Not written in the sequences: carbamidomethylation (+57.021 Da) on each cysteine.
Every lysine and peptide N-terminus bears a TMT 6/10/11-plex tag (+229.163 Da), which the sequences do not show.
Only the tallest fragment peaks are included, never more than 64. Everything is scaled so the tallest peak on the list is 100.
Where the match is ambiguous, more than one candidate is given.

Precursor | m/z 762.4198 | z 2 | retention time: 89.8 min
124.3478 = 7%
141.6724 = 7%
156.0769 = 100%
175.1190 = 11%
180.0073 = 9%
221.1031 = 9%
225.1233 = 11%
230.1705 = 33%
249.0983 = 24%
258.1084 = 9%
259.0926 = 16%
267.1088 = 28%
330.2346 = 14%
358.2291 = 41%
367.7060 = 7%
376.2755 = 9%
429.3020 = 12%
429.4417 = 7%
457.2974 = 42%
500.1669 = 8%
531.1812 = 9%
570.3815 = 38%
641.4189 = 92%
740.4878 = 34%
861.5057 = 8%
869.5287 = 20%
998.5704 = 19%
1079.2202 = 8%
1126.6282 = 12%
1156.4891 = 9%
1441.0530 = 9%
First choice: QVLAVEEQLEH, 0.99
Monoisotopic mass: 1522.8194 Da; Cleavages seen: 9 of 10; Source protein: Ras-related protein Rab-9B (Rab9b, Q8BHH2); Protein's organism: Mus musculus; Order not shown by the fragments: L9-E10
Matched peaks: 156.0769 -> y1; 230.1705 -> intact tag; 258.1084 -> internal-EQ; 259.0926 -> internal-EE; 267.1088 -> y2-H2O; 330.2346 -> a1; 358.2291 -> b1; 429.3020 -> a2; 457.2974 -> b2; 570.3815 -> b3; 641.4189 -> b4; 740.4878 -> b5; 869.5287 -> b6; 998.5704 -> b7; 1126.6282 -> b8

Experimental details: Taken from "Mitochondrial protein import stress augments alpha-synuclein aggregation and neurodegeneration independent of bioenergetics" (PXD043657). The biological material was derived from Mus musculus. Conditions of this sample: material: spinal cord, Triton X-100 insoluble fraction; extract: 0.5% Triton X-100 insoluble fraction. The protein sample was treated with trypsin for digestion. Spectra from Orbitrap Fusion Lumos.